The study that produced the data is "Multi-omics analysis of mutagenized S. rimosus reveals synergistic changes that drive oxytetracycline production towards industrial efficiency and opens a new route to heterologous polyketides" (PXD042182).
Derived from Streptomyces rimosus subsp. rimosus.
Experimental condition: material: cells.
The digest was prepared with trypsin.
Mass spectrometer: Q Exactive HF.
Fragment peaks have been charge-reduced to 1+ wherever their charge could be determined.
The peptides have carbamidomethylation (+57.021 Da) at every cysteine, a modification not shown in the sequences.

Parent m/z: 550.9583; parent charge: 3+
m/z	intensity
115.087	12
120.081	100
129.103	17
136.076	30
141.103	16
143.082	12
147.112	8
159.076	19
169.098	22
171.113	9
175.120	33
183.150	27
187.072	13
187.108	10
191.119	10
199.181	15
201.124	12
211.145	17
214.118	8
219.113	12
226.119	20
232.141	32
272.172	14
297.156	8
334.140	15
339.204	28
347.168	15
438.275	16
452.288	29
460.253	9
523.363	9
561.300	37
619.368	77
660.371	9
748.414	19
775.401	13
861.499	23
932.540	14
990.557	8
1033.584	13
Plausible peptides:
  DAFAAAATALEPHLPR - secure, 99%
Molecular formula: C74H115N21O22 | Precursor mass error: +0.3 ppm | Matched intensity: 54% | Taxon: Streptomyces rimosus
Assignments: internal AA-28 115.087; imm F 120.081; internal AA 143.082; a2 159.076; y1 175.120; internal LP-28 183.150; b2 187.072; internal AF-28 191.119; internal LP 211.145; internal AAA 214.118; internal AF 219.113; y2 272.172; b3 334.140; y5 619.368; y6 748.414; y7 861.499; y8 932.540; y9 1033.584